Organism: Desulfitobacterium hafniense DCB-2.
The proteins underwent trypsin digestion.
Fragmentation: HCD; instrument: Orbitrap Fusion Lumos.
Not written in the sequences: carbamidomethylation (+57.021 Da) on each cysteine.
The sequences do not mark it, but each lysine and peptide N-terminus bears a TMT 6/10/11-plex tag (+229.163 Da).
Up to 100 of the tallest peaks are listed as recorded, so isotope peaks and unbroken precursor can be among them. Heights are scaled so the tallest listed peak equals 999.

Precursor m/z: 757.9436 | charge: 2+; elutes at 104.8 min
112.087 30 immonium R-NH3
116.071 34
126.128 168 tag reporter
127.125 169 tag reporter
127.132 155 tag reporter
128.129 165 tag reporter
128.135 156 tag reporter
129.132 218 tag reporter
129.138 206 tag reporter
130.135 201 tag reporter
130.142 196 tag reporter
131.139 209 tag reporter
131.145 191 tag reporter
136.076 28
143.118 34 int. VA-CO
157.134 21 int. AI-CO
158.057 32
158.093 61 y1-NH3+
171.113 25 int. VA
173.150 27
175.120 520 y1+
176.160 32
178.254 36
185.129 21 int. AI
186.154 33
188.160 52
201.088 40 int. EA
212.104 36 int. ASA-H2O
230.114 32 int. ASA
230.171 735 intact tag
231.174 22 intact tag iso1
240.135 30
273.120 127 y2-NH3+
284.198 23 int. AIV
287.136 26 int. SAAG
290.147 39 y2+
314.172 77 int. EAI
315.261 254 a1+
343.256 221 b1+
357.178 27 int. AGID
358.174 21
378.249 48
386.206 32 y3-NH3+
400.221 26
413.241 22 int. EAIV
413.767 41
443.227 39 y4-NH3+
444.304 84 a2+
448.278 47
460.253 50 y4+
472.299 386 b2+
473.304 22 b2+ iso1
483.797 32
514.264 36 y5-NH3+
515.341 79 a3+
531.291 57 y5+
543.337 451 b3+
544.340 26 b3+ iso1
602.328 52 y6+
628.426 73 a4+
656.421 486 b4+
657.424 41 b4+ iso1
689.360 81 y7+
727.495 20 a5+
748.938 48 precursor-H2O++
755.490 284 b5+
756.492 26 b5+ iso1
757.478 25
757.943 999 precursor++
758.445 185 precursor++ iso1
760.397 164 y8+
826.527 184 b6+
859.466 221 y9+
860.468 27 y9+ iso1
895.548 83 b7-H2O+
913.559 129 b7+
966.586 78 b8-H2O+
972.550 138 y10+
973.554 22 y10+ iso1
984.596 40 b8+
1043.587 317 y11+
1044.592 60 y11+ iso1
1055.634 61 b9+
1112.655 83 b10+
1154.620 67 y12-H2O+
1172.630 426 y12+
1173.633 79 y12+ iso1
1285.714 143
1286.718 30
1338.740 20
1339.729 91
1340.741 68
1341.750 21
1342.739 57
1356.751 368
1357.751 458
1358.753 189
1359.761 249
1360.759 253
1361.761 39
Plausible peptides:
  IEAIVASAAGIDR - confident, 99%
Mods: only the fixed ones
Elemental formula: C63[13C]4H116N17[15N]O21
Theoretical neutral mass: 1513.8667 Da
Matched intensity: 80%
Backbone bonds with an ion: 12 of 12
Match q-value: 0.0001
Protein match: Flagellar M-ring protein (Dhaf_4150, B8FTR6)
Organism: Desulfitobacterium hafniense